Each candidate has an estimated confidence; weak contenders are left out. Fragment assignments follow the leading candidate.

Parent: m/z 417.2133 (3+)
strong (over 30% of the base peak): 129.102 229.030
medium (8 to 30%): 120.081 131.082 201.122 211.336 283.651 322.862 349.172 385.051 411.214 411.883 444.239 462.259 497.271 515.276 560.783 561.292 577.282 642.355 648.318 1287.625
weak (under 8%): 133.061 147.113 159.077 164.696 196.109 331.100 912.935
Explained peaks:
  349.172 y3+
  462.259 y4+
  577.282 y5+
  648.318 y6+
  515.276 b5+
  444.239 y4-H2O+
  497.271 b5-H2O+
  411.214 precursor-H2O+++
Hits:
#1 KSPTTSADLKSD - probable
Molecular formula: C51H88N14O22; Calculated mass: 1248.6198 Da; Intensity explained: 29%; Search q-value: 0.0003; Species: Homo sapiens; Observed mass: 1248.618 Da

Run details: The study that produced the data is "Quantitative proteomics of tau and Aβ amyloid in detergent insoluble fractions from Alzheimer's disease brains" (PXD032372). Sample source (organism): Homo sapiens. Sample conditions: material: frontal cortex; clinical group: Alzheimer's disease. Digestion enzyme: Lys-N. The fragmentation method was HCD, and the measurements were made on Orbitrap Eclipse.